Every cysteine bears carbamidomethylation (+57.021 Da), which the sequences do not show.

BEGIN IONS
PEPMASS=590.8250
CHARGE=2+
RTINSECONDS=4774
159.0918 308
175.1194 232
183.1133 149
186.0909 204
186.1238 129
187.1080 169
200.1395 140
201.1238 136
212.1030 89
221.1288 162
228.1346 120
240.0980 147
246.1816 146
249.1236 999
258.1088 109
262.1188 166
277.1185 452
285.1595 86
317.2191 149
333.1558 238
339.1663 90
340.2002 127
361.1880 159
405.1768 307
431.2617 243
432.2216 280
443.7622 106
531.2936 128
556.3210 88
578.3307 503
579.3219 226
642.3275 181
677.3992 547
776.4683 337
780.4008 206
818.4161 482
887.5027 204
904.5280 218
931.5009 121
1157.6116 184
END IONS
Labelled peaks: 200.1395 -> internal QV-CO, 228.1346 -> internal QV, 240.0980 -> internal EQ-H2O, 246.1816 -> y(2), 249.1236 -> a(2), 258.1088 -> internal EQ, 262.1188 -> internal FN, 277.1185 -> b(2), 317.2191 -> y(3), 333.1558 -> internal FNA, 361.1880 -> internal VFN, 405.1768 -> b(3), 431.2617 -> y(4), 432.2216 -> internal VFNA, 578.3307 -> y(5), 677.3992 -> y(6), 776.4683 -> y(7), 887.5027 -> y(8)-NH3, 904.5280 -> y(8)
Peptide call: FEQVVFNAVK, high, 99%
Precursor error: +5.6 ppm
Intensity explained: 60%
Bonds covered: 7 of 9
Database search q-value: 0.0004
Measured neutral mass: 1179.635 Da
Residues whose order the peaks leave open: F1-E2, V9-K10

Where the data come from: Peptides were generated by digestion with trypsin. The instrument in this experiment was Q Exactive.